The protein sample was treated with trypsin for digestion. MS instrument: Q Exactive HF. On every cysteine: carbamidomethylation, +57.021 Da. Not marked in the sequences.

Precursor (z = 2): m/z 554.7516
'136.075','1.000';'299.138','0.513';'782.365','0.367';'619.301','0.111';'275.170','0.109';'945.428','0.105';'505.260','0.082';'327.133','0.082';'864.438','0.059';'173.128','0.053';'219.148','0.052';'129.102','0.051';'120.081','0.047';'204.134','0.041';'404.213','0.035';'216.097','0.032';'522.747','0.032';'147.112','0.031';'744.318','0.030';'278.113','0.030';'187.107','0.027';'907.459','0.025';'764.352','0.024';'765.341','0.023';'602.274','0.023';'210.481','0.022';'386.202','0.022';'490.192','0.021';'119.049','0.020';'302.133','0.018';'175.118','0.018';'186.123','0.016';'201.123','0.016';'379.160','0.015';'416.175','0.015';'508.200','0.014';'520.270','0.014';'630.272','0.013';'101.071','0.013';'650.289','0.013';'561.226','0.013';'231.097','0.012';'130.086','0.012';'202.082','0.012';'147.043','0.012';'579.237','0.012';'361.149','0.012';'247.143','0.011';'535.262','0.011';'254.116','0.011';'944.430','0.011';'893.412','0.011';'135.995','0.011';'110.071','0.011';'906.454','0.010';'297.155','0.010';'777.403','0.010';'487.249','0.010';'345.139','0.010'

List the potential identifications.
- YYYNTEAGK	very high

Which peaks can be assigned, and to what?
y1 at 147.112; y2 at 204.134; y3 at 275.170; y4 at 404.213; y5 at 505.260; y6 at 619.301; y7 at 782.365; y8 at 945.428; b2 at 327.133; b3 at 490.192; y1-H2O at 129.102; y1-NH3 at 130.086; y2-H2O at 186.123; y2-NH3 at 187.107; y4-H2O at 386.202; y5-H2O at 487.249; y6-NH3 at 602.274; y7-H2O at 764.352; y7-NH3 at 765.341; a2 at 299.138; NT internal at 216.097; TE internal at 231.097; YN internal at 278.113; TEA internal at 302.133; NTE internal at 345.139; YNT-H2O internal at 361.149; YNT internal at 379.160; NTEA internal at 416.175; YNTE internal at 508.200; immonium Y at 136.075

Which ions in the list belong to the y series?
y1, y2, y3, y4, y5, y6, y7 and y8.

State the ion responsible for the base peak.
m/z 136.075 is due to immonium Y, that is, the immonium ion of tyrosine.

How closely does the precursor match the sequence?
That is an error of +1.2 ppm, since the calculated m/z is 554.7509.